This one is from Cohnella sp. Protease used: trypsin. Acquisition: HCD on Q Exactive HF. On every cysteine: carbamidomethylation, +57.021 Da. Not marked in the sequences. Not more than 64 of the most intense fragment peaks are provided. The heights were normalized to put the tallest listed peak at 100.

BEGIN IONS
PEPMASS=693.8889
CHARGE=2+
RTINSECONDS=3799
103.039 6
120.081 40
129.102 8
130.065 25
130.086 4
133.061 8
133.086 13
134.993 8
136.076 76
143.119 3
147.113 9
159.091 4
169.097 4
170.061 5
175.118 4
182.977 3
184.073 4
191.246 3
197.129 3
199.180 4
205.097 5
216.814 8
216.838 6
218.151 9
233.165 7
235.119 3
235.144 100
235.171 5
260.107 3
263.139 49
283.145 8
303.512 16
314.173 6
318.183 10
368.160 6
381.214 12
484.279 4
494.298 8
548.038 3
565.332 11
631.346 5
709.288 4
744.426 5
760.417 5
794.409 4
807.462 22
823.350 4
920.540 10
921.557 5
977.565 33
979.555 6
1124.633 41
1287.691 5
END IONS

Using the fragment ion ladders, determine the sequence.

Precursor (2+) at m/z 693.8889: neutral mass 1385.763 Da.

y ladder, read from the C-terminal end, beginning with water plus a proton (19.018):
y1 147.113: +128.095 = K
y2 218.151: +71.038 = A
y3 381.214: +163.063 = Y
y4 494.298: +113.084 = L/I
y5 565.332: +71.034 = A
y7 807.462: +242.130 = possibly E + L/I, or K + N (order not shown)
y8 920.540: +113.078 = L/I
y9 977.565: +57.025 = G
y10 1124.633: +147.068 = F
y11 1287.691: +163.058 = Y
What remains between the final y ion and the whole peptide (MH+)? 99.08 = V

The steps fix VYFGL[242.130 Da]ALYAK, where a mass stands for residues that they leave open. Any L could be I.

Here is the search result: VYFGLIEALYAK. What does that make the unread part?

242.130 Da is IE, whose residues add up to 242.127.
Calculated mass 1385.759 Da; observed 1385.763 Da.

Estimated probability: 99%
Ion assignments: {"a2": 235.144, "imm(Y)": 136.076, "b2": 263.139, "y10": 1124.633, "imm(F)": 120.081, "y9": 977.565, "y7": 807.462, "y3": 381.214, "y5": 565.332, "internal FGL": 318.183, "y8": 920.540, "y1": 147.113, "y2": 218.151, "y1-H2O": 129.102, "y4": 494.298, "internal YFG": 368.160, "internal IEA": 314.173, "internal FG": 205.097, "y11": 1287.691, "y1-NH3": 130.086}